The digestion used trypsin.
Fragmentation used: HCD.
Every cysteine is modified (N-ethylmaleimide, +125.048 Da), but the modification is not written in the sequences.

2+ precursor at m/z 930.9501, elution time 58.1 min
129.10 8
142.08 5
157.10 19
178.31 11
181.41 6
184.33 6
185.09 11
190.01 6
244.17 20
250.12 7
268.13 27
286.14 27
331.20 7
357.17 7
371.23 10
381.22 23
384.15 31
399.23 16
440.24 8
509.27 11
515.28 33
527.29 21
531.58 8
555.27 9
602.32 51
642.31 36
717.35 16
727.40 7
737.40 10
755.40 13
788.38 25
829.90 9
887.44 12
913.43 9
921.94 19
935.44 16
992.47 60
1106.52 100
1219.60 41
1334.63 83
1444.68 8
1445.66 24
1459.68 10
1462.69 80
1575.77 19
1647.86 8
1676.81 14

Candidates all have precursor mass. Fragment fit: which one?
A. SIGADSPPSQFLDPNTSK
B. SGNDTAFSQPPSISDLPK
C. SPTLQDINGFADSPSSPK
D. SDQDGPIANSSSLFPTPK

C. b and y ions matched to peaks: 1 for A, 2 for B, 20 for C and 2 for D.

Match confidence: 0.99
Annotation: [(244.17, "y2 +PK"), (331.20, "y3 +S"), (515.28, "y5 +PS"), (602.32, "y6 +S"), (717.35, "y7 +D"), (788.38, "y8 +A"), (992.47, "y10 +GF"), (1106.52, "y11 +N"), (1219.60, "y12 +I"), (1334.63, "y13 +D"), (1462.69, "y14 +Q"), (1575.77, "y15 +L"), (1676.81, "y16 +T"), (887.44, "y17 2+ +P"), (185.09, "b2 +SP"), (286.14, "b3 +T"), (399.23, "b4 +L"), (527.29, "b5 +Q"), (642.31, "b6 +D"), (755.40, "b7 +I"), (129.10, "y1-H2O"), (1444.68, "y14-H2O"), (1445.66, "y14-NH3"), (829.90, "y16-H2O 2+"), (268.13, "b3-H2O"), (381.22, "b4-H2O"), (509.27, "b5-H2O"), (157.10, "a2"), (371.23, "a4"), (921.94, "precursor-H2O 2+")]